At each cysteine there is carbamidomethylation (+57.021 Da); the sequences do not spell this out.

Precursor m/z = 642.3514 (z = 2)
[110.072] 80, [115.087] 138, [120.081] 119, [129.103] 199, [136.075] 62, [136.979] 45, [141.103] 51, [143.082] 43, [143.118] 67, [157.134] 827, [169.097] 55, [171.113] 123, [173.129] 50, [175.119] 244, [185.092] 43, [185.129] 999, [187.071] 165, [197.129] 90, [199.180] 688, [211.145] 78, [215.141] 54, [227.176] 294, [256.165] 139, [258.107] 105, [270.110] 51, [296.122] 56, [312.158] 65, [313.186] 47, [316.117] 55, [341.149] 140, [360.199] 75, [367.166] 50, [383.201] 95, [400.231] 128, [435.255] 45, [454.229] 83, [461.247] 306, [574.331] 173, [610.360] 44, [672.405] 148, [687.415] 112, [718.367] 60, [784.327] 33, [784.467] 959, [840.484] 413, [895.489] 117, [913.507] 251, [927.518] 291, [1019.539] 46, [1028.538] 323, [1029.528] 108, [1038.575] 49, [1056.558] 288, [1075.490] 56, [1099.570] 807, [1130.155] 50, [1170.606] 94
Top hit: LAADT(+27.99)PLLTGQR
Est. probability: 0.90
Other contenders: nothing close
Formula: C55H94N16O19
Theoretical neutral mass: 1282.6881 Da
Bond coverage: 10 of 11
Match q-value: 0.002
Neutral mass: 1282.688 Da
Order taken from the database: G10-Q11
Fragment ions:
internal-AA-CO 115.09
internal-AA 143.08
a2 157.13
y1 175.12
b2 185.13
internal-AD 187.07
internal-LT-H2O 197.13
internal-LL-CO 199.18
internal-PL 211.15
internal-LT 215.14
internal-LL 227.18
b3 256.17
internal-AAD 258.11
y3 360.20
y4 461.25
y5 574.33
internal-PLLTGQ 610.36
y6 687.42
y7 784.47
y8 913.51
y9 1028.54
y10 1099.57
y11 1170.61

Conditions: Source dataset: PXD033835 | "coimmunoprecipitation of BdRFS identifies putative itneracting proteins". The sample derives from Brachypodium distachyon. The sample: material: leaf; health: healthy; extract: co-immunoprecipitation eluate, in-gel trypsin digest. Digestion protease: trypsin. The measurements were made on Q Exactive HF. Charge deconvolution was applied to those fragments whose charge was readable.